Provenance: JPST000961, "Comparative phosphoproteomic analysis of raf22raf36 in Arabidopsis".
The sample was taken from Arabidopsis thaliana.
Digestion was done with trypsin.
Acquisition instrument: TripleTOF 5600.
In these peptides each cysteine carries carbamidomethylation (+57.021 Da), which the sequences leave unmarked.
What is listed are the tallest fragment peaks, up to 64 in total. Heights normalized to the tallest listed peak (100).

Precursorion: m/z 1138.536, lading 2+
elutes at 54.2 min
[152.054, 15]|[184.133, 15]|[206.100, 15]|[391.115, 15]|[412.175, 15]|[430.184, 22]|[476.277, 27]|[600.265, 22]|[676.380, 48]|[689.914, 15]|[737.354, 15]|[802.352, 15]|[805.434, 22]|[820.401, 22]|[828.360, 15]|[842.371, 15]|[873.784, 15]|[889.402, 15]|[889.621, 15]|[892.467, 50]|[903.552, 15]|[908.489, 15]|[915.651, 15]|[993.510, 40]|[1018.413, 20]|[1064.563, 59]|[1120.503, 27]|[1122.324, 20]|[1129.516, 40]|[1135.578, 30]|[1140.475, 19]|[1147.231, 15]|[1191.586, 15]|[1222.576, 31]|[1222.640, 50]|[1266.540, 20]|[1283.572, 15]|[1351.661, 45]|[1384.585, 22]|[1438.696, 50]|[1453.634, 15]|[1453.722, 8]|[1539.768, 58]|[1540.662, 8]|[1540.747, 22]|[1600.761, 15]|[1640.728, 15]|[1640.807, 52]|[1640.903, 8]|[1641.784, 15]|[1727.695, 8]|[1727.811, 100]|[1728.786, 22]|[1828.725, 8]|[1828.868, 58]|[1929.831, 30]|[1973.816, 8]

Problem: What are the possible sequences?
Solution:
1. SSSSVTSTTSESAATSESIESLK, secure

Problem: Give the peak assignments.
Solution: {"y17": 1727.811, "y10": 1064.563, "y15": 1539.768, "y18": 1828.868, "y16": 1640.807, "y12": 1222.640, "y14": 1438.696, "y8": 892.467, "y6": 676.380, "y13": 1351.661, "precursor-H2O^2": 1129.516, "y9": 993.510, "y11": 1135.578, "b20": 1929.831, "y4": 476.277, "y7": 805.434, "b15": 1384.585, "b14": 1283.572, "b16-H2O": 1453.634}

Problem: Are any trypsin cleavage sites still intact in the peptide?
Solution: No.

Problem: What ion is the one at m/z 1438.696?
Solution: Identity of m/z 1438.696: y14 - the last 14 residues (SESAATSESIESLK), charge 1+.